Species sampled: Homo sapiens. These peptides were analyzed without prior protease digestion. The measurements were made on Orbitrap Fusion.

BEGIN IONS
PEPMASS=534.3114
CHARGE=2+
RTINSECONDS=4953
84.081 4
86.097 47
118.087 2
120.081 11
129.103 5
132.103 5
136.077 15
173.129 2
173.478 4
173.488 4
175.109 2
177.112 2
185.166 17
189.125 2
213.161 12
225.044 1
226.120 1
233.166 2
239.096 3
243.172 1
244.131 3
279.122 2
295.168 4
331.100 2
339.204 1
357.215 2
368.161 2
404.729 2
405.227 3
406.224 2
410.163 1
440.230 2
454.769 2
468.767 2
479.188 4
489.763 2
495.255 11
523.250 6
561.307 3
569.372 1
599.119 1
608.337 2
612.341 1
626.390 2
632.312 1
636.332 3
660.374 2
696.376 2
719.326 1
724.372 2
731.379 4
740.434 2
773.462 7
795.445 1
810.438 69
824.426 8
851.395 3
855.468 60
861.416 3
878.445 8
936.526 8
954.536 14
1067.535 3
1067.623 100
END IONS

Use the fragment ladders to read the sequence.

The uncharged mass of the precursor at m/z 534.3114 (2+) is 1066.608 Da.

The y ions, taken from the C-terminus, build up from water plus a proton (19.018):
y1 132.103: +113.085 = L/I
y2 295.168: +163.065 = Y
y 612.341: +317.173 = an unresolved gap
y 740.434: +128.093 = K
y 855.468: +115.034 = D
y 954.536: +99.068 = V
Interval from the last y ion to the full peptide (MH+): 113.08 = L/I

From the N-terminus, the b series, with one proton (1.007) as its origin:
b2 213.161: +212.154 = maybe L/I + V; order not shown
b 569.372: +356.211 = an unresolved gap
b 626.390: +57.018 = G
b 773.462: +147.072 = F
b 936.526: +163.064 = Y
From the final b ion to the full peptide (MH+, water subtracted): 113.08 = L/I

From b 569.372, y 612.341 and the neutral mass: 113.09 = L/I

The sequence assigned to this spectrum is IVDKIGFYL, and its computed mass is 1066.606 Da. Telling L from I takes more than these masses.

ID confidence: high, 99%
Labelled peaks: 132.103 y1; 295.168 y2; 612.341 y5; 740.434 y6; 855.468 y7; 954.536 y8; 213.161 b2; 569.372 b5; 626.390 b6; 773.462 b7; 936.526 b8; 468.767 b8^2; 185.166 a2; 1067.623 parent; 244.131 int. DK; 357.215 int. DKI; 368.161 int. GFY; 84.081 imm K-NH3; 86.097 imm L/I; 120.081 imm F; 136.077 imm Y